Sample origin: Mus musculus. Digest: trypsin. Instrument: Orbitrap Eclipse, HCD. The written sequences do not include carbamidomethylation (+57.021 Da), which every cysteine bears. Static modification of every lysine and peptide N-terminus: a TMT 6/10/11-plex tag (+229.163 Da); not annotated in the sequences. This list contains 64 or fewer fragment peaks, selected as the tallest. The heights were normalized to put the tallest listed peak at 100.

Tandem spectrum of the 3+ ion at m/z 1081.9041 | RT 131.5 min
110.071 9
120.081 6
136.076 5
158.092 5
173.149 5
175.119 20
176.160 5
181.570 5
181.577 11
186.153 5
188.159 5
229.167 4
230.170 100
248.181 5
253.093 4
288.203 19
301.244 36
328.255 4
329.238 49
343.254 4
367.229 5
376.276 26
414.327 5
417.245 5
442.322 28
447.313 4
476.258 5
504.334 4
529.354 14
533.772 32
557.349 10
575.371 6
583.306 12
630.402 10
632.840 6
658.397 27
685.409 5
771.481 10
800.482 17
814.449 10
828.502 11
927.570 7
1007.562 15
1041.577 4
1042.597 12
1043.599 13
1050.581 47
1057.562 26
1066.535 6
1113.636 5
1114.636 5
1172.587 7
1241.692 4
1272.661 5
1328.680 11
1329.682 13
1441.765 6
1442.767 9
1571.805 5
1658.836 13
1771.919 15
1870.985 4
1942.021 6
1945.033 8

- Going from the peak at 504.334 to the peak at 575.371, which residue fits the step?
  The spacing of 71.037 matches alanine (A), whose residue mass is 71.037.

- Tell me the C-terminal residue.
  K = lysine.

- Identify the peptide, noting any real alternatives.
  VIDQEHDVVWTEAYIDSTLPQAQK
Assignment confidence: very strong, 99%
Close rivals: none

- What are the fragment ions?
  376.276 y(1), 504.334 y(2), 575.371 y(3), 800.482 y(5), 329.238 b(1), 442.322 b(2), 557.349 b(3), 685.409 b(4), 814.449 b(5), 476.258 b(6)++, 1066.535 b(7), 533.772 b(7)++, 583.306 b(8)++, 632.840 b(9)++, 301.244 a(1), 414.327 a(2), 529.354 a(3), 110.071 imm H, 136.076 imm Y, 230.170 intact tag
Another precursor seems to contribute: VLSELGVDAQSLSAM(+15.99)EIR, 2+, precursor 1082.08. Ions: 175.119 y(1), 288.203 y(2), 417.245 y(3), 658.397 b(4), 771.481 b(5), 828.502 b(6), 927.570 b(7), 1042.597 b(8), 1113.636 b(9), 1241.692 b(10)